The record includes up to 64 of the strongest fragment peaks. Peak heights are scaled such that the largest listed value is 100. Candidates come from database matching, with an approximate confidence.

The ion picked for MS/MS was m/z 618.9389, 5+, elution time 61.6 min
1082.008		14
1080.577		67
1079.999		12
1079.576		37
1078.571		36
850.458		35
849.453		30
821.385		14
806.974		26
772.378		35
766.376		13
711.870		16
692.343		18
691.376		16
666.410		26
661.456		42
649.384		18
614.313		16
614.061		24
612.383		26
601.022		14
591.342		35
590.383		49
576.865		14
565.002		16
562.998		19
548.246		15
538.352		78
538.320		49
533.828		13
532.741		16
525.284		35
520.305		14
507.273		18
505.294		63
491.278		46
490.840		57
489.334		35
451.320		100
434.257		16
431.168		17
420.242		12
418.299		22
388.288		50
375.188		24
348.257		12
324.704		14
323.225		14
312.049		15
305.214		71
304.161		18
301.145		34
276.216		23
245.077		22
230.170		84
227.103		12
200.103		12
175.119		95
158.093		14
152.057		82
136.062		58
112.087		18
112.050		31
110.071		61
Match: [TMTpro]-EEEEQK[TMTpro]EGGDGAAGDPK[TMTpro]K[TMTpro] (very likely, 90%)
Mods: a TMTpro tag on the N-terminus, a TMTpro tag on K6, a TMTpro tag on K17 and a TMTpro tag on K18 | Chemical formula: C107[13C]28H220N26[15N]8O46 | Calculated monoisotopic mass: 3089.6623 Da | Precursor mass error: -1.4 ppm | Matched intensity: 16% | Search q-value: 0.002 | Neutral mass: 3089.658 Da | Order not fixed by the main ion series: Q5-K6, E7-A12, G14-D15, P16-K17
Peak annotations:
- 305.21: whole tag
- 434.26: b1
- 451.32: y1
- 490.84: y3^2+
- 576.87: y5^2+
- 612.38: y6^2+
- 691.38: b6^2+
- 692.34: b3
- 821.39: b4

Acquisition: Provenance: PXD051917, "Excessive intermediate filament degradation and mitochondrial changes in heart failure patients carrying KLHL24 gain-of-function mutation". The sample was sourced from Homo sapiens. The digesting enzyme was trypsin. MS instrument: Orbitrap Exploris 480 | fragmentation: HCD.